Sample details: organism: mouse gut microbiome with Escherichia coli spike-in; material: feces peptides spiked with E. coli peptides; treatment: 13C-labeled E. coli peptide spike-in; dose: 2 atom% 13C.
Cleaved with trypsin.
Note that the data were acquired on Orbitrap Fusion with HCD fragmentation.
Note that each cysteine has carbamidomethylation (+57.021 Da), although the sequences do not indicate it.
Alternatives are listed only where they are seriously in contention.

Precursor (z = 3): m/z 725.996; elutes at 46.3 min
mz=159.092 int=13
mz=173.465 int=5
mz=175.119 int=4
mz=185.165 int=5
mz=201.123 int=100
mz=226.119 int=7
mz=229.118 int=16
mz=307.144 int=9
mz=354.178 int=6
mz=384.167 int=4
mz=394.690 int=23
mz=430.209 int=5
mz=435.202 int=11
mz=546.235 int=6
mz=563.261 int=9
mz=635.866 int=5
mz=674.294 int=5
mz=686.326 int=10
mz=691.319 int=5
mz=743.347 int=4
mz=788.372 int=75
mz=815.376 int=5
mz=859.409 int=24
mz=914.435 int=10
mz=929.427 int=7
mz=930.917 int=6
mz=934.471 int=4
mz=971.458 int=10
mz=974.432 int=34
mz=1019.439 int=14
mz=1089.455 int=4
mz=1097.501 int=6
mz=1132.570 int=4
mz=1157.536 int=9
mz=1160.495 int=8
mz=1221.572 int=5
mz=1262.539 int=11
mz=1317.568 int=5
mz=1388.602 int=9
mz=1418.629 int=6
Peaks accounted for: 307.144 y2, 435.202 y4, 563.261 y5, 691.319 y6, 788.372 y7, 394.690 y7^2, 859.409 y8, 430.209 y8^2, 1019.439 y9, 1262.539 y11, 1418.629 y13, 930.917 y17^2, 974.432 y18^2, 229.118 b2, 914.435 b9, 971.458 b10, 1157.536 b11, 1317.568 b12, 1388.602 b13, 546.235 y5-NH3, 674.294 y6-NH3, 201.123 a2, 226.119 int. PQ, 354.178 int. PQQ, 159.092 W immonium
Candidates:
#1 DISGFTHGVGWCAPQQGACK (0.99)
Formula: C93H138N28O29S2
Peptide ends: one end was not made by the enzyme